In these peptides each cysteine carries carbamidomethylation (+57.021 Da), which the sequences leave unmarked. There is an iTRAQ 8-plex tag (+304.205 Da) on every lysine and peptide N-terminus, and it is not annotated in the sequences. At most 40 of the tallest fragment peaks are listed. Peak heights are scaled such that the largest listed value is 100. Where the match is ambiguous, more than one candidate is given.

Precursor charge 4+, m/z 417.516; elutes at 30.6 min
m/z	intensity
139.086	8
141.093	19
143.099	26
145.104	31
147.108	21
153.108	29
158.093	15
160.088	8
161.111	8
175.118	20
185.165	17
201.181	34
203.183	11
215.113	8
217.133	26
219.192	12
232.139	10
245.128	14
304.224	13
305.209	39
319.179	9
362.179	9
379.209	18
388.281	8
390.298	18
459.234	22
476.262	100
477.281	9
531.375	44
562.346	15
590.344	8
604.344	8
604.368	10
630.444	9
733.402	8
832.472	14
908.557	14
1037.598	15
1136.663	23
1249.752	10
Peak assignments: [(175.118, "y1"), (232.139, "y2"), (379.209, "y3"), (476.262, "y4"), (908.557, "y5"), (1037.598, "y6"), (1136.663, "y7"), (1249.752, "y8"), (531.375, "b2"), (630.444, "b3"), (158.093, "y1-NH3"), (215.113, "y2-NH3"), (362.179, "y3-NH3"), (459.234, "y4-NH3"), (390.298, "a1"), (217.133, "int(PF-CO)"), (245.128, "int(PF)"), (562.346, "int(EK)"), (305.209, "cleaved tag")]
Candidate sequences:
1) IIVEKPFGR, 99%
Mods: only the fixed ones
Formula: C64[13C]14H131N19[15N]2O18
Bond coverage: 8 of 8
Order taken from the database: none

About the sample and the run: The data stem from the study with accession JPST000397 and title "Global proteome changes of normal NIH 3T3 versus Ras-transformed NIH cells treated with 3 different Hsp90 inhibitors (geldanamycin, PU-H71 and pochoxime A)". The sample was obtained from Mus musculus. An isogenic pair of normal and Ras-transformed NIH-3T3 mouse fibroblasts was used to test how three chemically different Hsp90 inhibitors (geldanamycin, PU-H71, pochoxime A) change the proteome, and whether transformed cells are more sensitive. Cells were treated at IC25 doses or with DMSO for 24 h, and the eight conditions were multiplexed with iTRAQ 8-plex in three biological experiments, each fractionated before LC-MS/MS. Conditions of this sample: material: cultured fibroblast cells; time: 24 h treatment; medium: DMEM with 10% fetal bovine serum; mixed in run: normal NIH-3T3 and Ras-transformed NIH-3T3 cells treated with vehicle (DMSO), geldanamycin, PU-H71 or pochoxime A. Peptides were generated by digestion with trypsin. These spectra were measured on TripleTOF 5600.